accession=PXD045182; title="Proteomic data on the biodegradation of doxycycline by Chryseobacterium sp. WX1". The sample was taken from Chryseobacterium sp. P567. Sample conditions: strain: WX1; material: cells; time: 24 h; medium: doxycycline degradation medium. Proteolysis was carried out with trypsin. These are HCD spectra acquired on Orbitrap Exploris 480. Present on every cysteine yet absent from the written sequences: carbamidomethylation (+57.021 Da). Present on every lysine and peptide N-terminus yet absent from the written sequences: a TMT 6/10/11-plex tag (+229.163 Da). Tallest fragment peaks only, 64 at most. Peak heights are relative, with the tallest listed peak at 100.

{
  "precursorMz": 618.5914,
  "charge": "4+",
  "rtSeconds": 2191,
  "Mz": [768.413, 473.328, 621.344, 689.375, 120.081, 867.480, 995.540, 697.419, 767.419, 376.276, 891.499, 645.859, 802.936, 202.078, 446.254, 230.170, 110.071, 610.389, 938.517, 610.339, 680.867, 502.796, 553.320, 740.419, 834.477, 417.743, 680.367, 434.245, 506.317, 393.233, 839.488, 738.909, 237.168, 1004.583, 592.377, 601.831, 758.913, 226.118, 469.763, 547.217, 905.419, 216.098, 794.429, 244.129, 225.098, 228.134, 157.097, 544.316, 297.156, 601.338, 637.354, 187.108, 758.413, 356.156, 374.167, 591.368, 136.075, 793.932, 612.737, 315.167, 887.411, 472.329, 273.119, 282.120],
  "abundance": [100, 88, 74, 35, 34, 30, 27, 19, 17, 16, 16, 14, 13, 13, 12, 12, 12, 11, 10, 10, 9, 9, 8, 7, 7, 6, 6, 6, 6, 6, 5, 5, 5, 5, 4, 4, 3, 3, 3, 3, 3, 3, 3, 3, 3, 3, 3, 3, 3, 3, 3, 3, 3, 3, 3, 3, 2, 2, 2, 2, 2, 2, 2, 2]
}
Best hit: YLDFVAGVSANTLGHSHPK
Chance of being right: 99%
Could also be: n/a
PTMs: only the fixed ones | Formula: C107[13C]8H177N27[15N]2O31 | Precursor mass error: -0.4 ppm | Bonds covered: 18 of 18 | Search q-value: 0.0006 | Precursor neutral mass: 2470.336 Da | Order not fixed by the main ion series: none
Peak annotations: 768.413 [b4]; 473.328 [y2]; 621.344 [b3]; 689.375 [y11++]; 120.081 [imm F]; 867.480 [b5]; 995.540 [b7]; 697.419 [y4]; 767.419 [y13++]; 376.276 [y1]; 891.499 [y6]; 645.859 [y10++]; 802.936 [y14++]; 446.254 [y6++]; 230.170 [cleaved tag]; 110.071 [imm H]; 610.389 [y3]; 938.517 [b6]; 610.339 [y9++]; 680.867 [y11-NH3++]; 502.796 [y7++]; 553.320 [y8++]; 740.419 [a4]; 834.477 [y5]; 417.743 [y5++]; 680.367 [y11-H2O++]; 506.317 [b2]; 393.233 [b1]; 839.488 [a5]; 738.909 [y12++]; 237.168 [y2++]; 1004.583 [y7]; 592.377 [y3-H2O]; 601.831 [y9-NH3++]; 758.913 [y13-NH3++]; 226.118 [int(GVS-H2O)]; 216.098 [int(NT)]; 794.429 [y14-NH3++]; 244.129 [int(GVS)]; 225.098 [int(HS)]; 228.134 [int(VAG)]; 157.097 [int(GV)]; 544.316 [y8-H2O++]; 601.338 [y9-H2O++]; 187.108 [int(VS)]; 758.413 [y13-H2O++]; 374.167 [int(SANT)]; 136.075 [imm Y]; 793.932 [y14-H2O++]; 315.167 [int(AGVS)]; 273.119 [int(SAN)]; 282.120 [int(GHS)]